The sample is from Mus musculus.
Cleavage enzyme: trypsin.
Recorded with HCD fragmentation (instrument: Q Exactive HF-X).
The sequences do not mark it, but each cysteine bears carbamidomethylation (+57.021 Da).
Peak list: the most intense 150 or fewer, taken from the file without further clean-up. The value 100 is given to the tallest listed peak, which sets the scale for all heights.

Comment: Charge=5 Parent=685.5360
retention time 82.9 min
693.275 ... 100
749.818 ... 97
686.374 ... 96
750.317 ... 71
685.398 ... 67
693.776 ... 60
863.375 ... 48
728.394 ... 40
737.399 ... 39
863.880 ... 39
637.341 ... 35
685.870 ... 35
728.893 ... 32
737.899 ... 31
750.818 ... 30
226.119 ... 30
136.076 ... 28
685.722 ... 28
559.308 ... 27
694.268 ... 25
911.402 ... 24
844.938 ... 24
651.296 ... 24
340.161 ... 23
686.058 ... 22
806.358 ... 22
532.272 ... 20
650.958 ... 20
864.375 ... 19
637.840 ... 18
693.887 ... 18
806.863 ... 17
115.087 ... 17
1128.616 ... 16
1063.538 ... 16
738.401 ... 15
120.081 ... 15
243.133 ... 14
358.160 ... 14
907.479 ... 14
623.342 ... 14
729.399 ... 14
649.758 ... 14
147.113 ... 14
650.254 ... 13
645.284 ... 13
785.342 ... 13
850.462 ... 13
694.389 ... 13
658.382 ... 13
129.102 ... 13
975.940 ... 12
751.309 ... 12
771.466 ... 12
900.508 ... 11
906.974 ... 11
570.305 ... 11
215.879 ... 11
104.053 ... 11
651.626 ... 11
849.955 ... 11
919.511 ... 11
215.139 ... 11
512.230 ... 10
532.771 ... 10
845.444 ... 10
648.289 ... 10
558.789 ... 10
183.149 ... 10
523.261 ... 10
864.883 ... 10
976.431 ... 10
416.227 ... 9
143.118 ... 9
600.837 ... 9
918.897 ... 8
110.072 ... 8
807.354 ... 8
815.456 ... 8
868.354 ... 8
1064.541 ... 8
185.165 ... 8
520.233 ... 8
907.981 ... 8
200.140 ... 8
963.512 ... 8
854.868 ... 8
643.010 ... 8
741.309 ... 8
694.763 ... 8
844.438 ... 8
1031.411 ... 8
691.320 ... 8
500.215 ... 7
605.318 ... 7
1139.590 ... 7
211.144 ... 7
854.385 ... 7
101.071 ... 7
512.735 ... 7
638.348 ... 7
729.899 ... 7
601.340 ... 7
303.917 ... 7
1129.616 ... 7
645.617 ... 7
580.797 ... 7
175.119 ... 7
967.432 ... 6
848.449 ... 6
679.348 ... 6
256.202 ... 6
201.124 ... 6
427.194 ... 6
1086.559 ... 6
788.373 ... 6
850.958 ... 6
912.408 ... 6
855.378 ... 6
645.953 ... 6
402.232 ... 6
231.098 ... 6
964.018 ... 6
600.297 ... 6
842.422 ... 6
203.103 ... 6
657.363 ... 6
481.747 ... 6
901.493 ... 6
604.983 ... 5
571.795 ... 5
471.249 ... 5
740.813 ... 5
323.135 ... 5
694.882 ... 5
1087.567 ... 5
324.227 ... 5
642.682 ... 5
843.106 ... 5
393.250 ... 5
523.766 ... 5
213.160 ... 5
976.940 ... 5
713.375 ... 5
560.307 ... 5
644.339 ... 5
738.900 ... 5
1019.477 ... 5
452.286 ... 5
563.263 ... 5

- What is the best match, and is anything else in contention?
  VSIHSLGHMTPILSPQNLLSCDTHHQQGCR, 0.99

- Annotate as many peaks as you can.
  101.07 -> imm Q; 104.05 -> imm M; 110.07 -> imm H; 175.12 -> y1; 183.15 -> PI-CO internal; 201.12 -> SI internal; 211.14 -> PI internal; 226.12 -> PQ internal; 324.23 -> PIL internal; 340.16 -> PQN internal; 416.23 -> b8++; 427.19 -> SPQN internal; 481.75 -> b9++; 500.22 -> y12+++; 512.23 -> y8++; 512.74 -> y8++ 13C; 520.23 -> y4; 523.26 -> b10-H2O++; 523.77 -> b10-H2O++ 13C; 532.27 -> b10++; 532.77 -> b10++ 13C; 571.80 -> b11-H2O++; 580.80 -> b11++; 604.98 -> b17+++; 605.32 -> b17+++ 13C; 637.34 -> b12++; 637.84 -> b12++ 13C; 642.68 -> b18+++; 648.29 -> y5; 649.76 -> y10++; 650.25 -> y10++ 13C; 650.96 -> y16+++; 651.30 -> y16+++ 13C; 651.63 -> y16+++ 13C2; 693.28 -> y11++; 693.78 -> y11++ 13C; 693.89 -> b13++; 694.39 -> b13++ 13C; 728.39 -> b14-H2O++; 728.89 -> b14-H2O++ 13C; 729.40 -> b14-H2O++ 13C2; 729.90 -> b14-H2O++ 13C3; 737.40 -> b14++; 737.90 -> b14++ 13C; 738.40 -> b14++ 13C2; 738.90 -> b14++ 13C3; 740.81 -> y12-H2O++; 741.31 -> y12-NH3++; 749.82 -> y12++; 750.32 -> y12++ 13C; 750.82 -> y12++ 13C2; 785.34 -> y6; 806.36 -> y13++; 806.86 -> y13++ 13C; 849.96 -> b16++; 850.46 -> b16++ 13C; 850.96 -> b16++ 13C2; 854.39 -> y14-H2O++; 854.87 -> y14-NH3++; 863.38 -> y14++; 863.88 -> y14++ 13C; 864.38 -> y14++ 13C2; 864.88 -> y14++ 13C3; 906.97 -> b17++; 907.48 -> b17++ 13C; 907.98 -> b17++ 13C2; 918.90 -> y15-NH3++; 963.51 -> b18++; 964.02 -> b18++ 13C; 967.43 -> y16-NH3++; 975.94 -> y16++; 1063.54 -> b10; 1064.54 -> b10 13C
Likely co-fragmented peptide: IEDLELVPVESK (2+, m/z 685.88): 147.11 -> y1; 243.13 -> b2; 358.16 -> b3; 471.25 -> b4; 559.31 -> y5; 658.38 -> y6; 713.38 -> b6; 771.47 -> y7; 900.51 -> y8; 1128.62 -> y10